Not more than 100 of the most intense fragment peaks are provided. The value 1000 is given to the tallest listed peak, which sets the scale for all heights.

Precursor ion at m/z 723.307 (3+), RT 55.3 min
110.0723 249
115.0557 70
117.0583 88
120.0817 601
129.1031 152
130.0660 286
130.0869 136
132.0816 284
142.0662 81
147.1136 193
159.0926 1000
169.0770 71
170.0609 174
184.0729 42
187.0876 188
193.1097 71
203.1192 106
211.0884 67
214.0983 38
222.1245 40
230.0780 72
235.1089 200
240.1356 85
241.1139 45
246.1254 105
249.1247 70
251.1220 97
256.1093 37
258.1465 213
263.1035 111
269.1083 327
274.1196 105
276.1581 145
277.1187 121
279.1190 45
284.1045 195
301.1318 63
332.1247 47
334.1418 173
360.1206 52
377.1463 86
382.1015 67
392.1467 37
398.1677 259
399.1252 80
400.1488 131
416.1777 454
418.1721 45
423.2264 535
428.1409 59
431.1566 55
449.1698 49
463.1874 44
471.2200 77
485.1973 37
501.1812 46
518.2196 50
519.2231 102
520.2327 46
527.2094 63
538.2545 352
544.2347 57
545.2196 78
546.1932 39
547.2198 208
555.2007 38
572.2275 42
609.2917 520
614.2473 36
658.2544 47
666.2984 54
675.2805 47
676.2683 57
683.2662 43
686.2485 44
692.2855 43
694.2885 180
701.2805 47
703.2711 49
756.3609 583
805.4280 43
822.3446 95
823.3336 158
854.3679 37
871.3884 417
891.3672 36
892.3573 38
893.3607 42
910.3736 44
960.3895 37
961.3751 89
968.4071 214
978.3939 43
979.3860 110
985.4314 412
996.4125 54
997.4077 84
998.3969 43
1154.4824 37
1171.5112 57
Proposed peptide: FMHMFQ[+0.9840]SSWNDFADFEK
Confidence in the match: 70%
Close rivals: FMHMFQSSWNDFADFEK picked at isotope +1 (prob. 30%)
Protein: Polyunsaturated fatty acid 5-lipoxygenase (ALOX5, P09917); Location: 194-210; Measured neutral mass: 2166.899 Da
Marked peaks (best match):
m/z 147.11: y1
m/z 276.16: y2
m/z 423.23: y3
m/z 538.25: y4
m/z 609.29: y5
m/z 756.36: y6
m/z 871.39: y7
m/z 985.43: y8
m/z 1171.51: y9
m/z 279.12: b2
m/z 416.18: b3
m/z 547.22: b4
m/z 694.29: b5
m/z 823.33: b6
m/z 129.10: y1-H2O
m/z 130.09: y1-NH3
m/z 258.15: y2-H2O
m/z 854.37: y7-NH3
m/z 968.41: y8-NH3
m/z 1154.48: y9-NH3
m/z 398.17: b3-H2O
m/z 892.36: b7-H2O
m/z 979.39: b8-H2O
m/z 251.12: a2
m/z 519.22: a4
m/z 230.08: internal-ND
m/z 235.11: internal-DF-CO
m/z 241.11: internal-MH-CO
m/z 246.13: internal-SW-CO
m/z 249.12: internal-FQ[+0.9840]-CO
m/z 256.11: internal-SW-H2O
m/z 263.10: internal-DF
m/z 269.11: internal-MH
m/z 274.12: internal-SW
m/z 277.12: internal-FQ[+0.9840]
m/z 301.13: internal-WN
m/z 334.14: internal-DFA
m/z 377.15: internal-NDF
m/z 392.15: internal-DFE
m/z 400.15: internal-MHM
m/z 449.17: internal-DFAD
m/z 463.19: internal-ADFE
m/z 545.22: internal-HMFQ[+0.9840]
m/z 110.07: immonium H
m/z 120.08: immonium F
m/z 159.09: immonium W
m/z 893.36: b7-H2O isotope

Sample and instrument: Sampled organism(s): Homo sapiens. Protease used: trypsin. Ions fragmented via HCD.